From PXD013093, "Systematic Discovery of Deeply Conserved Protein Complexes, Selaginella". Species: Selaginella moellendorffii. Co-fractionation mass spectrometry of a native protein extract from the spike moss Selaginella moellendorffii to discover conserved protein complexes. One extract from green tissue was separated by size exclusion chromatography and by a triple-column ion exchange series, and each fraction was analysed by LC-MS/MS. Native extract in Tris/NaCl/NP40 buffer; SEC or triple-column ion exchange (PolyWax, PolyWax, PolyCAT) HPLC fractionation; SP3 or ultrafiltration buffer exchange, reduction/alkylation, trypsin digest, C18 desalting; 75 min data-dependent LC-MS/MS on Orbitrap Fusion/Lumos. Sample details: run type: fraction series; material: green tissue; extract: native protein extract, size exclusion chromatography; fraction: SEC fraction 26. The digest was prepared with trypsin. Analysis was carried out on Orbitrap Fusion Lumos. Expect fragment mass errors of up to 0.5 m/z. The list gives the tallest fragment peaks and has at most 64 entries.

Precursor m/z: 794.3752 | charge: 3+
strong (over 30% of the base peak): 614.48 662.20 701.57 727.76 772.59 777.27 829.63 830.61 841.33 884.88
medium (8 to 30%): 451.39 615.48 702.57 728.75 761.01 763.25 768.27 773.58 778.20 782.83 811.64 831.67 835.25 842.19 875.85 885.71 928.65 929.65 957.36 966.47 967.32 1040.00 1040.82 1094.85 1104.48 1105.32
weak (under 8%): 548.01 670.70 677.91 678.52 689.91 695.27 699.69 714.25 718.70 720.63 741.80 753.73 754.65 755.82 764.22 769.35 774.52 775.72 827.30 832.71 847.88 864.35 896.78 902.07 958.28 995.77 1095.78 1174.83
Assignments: y3 451.39 | b11++ 548.01 | y4 614.48 | y4 isotope 615.48 | b13++ 662.20 | y5 701.57 | y5 isotope 702.57 | b14++ 727.76 | b15-H2O++ 768.27 | y6 772.59 | y6 isotope 773.58 | b15++ 777.27 | y7-H2O 811.64 | y7 829.63 | y7 isotope 830.61 | b17++ 841.33 | b18-H2O++ 875.85 | b18++ 884.88 | y8 928.65 | y8 isotope 929.65 | b19-H2O++ 957.36 | b10 995.77 | b21++ 1104.48 | y10 1174.83
Putative peptide: EATHGEGVDVVLDMVGASYFER (confidence 99%)
PTMs: none
Theoretical neutral mass: 2380.1005 Da
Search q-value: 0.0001
Source protein: Enoyl reductase (ER) domain-containing protein (SELMODRAFT_86904, D8R7W7)
Protein positions: 202-223
Protein's organism: Selaginella moellendorffii
Precursor neutral mass: 2380.104 Da
Order not fixed by the main ion series: E1-V10, F20-E21